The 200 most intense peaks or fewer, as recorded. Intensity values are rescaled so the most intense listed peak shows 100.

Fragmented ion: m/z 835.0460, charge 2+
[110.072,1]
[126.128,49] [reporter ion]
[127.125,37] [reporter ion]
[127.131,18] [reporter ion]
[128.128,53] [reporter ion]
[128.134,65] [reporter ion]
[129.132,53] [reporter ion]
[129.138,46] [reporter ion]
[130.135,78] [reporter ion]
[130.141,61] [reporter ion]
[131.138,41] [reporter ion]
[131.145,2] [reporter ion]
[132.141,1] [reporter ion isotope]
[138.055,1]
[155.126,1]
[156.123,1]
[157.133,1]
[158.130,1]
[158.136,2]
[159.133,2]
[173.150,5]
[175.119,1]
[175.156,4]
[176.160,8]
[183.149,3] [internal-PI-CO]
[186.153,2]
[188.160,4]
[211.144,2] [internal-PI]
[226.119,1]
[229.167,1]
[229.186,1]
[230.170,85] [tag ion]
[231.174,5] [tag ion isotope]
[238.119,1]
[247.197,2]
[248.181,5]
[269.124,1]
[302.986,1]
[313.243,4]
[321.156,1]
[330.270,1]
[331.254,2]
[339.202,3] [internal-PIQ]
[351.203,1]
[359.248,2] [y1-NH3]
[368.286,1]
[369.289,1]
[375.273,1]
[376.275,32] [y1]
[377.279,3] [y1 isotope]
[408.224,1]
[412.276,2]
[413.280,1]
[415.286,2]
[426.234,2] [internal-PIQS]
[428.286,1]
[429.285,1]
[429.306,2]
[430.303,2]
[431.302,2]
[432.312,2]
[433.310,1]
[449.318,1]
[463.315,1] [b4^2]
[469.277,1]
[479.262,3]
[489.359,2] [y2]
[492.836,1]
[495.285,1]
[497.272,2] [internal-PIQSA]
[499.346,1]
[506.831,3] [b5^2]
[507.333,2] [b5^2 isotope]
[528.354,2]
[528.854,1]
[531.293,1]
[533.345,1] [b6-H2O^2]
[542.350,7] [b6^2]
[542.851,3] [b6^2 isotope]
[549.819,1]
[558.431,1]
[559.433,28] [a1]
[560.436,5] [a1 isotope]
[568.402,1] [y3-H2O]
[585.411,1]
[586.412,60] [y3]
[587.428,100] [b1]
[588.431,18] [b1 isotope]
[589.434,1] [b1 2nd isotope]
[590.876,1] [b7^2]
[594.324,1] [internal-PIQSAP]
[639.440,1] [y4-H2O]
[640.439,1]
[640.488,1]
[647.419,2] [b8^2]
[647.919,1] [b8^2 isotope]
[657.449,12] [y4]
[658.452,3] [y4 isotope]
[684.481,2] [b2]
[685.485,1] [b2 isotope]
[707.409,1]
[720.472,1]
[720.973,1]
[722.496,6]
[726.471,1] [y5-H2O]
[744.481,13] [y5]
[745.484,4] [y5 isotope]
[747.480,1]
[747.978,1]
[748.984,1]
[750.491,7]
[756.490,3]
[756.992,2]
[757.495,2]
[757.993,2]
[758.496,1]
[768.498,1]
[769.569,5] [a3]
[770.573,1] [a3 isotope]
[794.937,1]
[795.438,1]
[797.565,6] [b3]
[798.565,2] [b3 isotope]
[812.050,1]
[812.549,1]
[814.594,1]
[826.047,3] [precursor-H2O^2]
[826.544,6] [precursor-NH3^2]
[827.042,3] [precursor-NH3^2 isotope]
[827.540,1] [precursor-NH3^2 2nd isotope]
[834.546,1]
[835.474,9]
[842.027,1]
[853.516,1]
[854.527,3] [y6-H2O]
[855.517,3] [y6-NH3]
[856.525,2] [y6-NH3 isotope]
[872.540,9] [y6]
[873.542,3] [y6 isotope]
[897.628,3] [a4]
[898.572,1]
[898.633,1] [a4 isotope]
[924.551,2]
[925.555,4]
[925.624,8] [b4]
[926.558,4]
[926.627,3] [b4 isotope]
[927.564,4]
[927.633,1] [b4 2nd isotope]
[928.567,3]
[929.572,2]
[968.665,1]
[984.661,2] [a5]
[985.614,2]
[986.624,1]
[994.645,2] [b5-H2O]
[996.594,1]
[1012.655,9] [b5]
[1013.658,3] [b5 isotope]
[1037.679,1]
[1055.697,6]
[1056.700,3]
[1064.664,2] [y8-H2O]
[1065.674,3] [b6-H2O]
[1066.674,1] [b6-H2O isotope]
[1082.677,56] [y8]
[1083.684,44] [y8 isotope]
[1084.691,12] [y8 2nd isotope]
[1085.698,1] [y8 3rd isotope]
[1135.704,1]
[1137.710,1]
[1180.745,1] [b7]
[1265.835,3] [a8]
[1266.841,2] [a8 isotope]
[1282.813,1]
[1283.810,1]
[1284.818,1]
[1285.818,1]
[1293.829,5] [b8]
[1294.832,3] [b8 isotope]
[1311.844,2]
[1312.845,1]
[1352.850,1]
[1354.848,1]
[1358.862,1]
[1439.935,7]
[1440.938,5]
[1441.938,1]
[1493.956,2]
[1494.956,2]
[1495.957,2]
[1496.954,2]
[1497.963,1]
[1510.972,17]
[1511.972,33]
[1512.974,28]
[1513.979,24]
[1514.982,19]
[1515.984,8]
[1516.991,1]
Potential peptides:
#1 [TMT6plex]-K[TMT6plex]PIQSAPLK[TMT6plex]	0.99
Modifications: a TMT 6/10/11-plex tag on the N-terminus, a TMT 6/10/11-plex tag on K1 and a TMT 6/10/11-plex tag on K9
Chemical formula: C69[13C]12H140N15[15N]3O18
Theoretical neutral mass: 1668.0907 Da
Matched intensity: 78%
Cleavages seen: 8 of 8
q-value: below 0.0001
Protein: MICOS complex subunit MIC60 (IMMT, F6R6I2)
Protein positions: 102-110
Measured neutral mass: 1668.077 Da

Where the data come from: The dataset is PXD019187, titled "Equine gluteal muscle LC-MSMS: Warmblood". The sample originates from Equus caballus. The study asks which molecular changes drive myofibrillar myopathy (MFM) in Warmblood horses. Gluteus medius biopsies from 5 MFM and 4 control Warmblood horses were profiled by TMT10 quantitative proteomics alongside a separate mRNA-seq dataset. Sample conditions: strain: Warmblood; material: gluteus medius muscle; mixed groups: myofibrillar myopathy and control horses in one TMT10 set; extract: RIPA buffer protein extract, tryptic peptides. Proteolysis: trypsin. Spectra from Q Exactive HF.